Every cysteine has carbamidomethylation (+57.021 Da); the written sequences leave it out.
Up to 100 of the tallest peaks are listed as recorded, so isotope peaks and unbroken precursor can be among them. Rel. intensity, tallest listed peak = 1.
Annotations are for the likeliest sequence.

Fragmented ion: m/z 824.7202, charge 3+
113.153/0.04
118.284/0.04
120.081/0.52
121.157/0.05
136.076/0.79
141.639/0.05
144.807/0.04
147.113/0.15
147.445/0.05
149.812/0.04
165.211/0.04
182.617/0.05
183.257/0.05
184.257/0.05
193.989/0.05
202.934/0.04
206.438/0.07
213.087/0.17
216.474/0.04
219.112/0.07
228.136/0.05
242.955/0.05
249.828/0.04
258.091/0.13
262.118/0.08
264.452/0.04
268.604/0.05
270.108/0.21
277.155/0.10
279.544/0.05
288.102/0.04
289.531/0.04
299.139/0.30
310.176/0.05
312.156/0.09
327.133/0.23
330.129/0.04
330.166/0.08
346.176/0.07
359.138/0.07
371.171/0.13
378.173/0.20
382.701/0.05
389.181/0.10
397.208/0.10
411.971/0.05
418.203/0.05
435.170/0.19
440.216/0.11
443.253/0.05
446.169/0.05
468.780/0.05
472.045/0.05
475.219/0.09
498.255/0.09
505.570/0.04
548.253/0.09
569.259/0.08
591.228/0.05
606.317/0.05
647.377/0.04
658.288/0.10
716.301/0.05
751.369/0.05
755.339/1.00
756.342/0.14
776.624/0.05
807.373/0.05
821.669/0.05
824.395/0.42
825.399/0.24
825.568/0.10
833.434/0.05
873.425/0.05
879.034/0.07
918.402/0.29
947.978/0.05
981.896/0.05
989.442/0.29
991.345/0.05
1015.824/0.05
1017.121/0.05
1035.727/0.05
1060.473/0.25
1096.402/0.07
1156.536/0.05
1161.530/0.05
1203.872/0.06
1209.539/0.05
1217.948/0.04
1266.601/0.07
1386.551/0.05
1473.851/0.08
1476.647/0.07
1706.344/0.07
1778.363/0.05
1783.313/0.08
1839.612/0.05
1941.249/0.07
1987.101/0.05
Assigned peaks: y1 +K = 147.113; y2 +Y = 310.176; y3 +S = 397.208; y4 +T = 498.255; y5 +C = 658.288; y6 +P = 755.339; y6 2+ = 378.173; y7 +Y = 918.402; y8 +A = 989.442; y9 +A = 1060.473; y13 = 1476.647; b2 +YY = 327.133; b3 +L = 440.216; b4 +E = 569.259; b6-H2O = 751.369; a2 = 299.139; int PD = 213.087; int FA = 219.112; int LN = 228.136; int PC = 258.091; int PDG = 270.108; int YL = 277.155; int LES-H2O = 312.156; int LES = 330.166; int PCT = 359.138; int LESI = 443.253; int PCTS = 446.169; Imm-F = 120.081; Imm-Y = 136.076; y6 iso1 = 756.342
Best hit: YYLESILNPDGFAAYPCTSYK, probability 0.99
Modified residues: only the fixed ones | Chemical formula: C115H162N24O35S | Precursor mass error: +1.3 ppm | Explained intensity: 56% | Backbone bonds with an ion: 13 of 20 | Protein match: Inactive pancreatic lipase-related protein 1 (PNLIPRP1, P54315) | Position in protein: 287-307 | Taxon: Homo sapiens | Neutral mass: 2471.139 Da | Order not fixed by the main ion series: S5-N8, P9-F12

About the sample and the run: Sampled organism(s): Homo sapiens. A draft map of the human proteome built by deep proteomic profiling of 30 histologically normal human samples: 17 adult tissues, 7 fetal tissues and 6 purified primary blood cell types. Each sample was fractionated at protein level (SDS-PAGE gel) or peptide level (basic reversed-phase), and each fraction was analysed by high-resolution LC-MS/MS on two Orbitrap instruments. Recorded for this sample: clinical group: histologically normal; time: adult; material: pancreas; extract: basic reversed-phase peptide fractionation; method: basic reversed-phase fractionation, LTQ Orbitrap Elite; fraction: 04. Digest: trypsin. Fragmentation technique: HCD.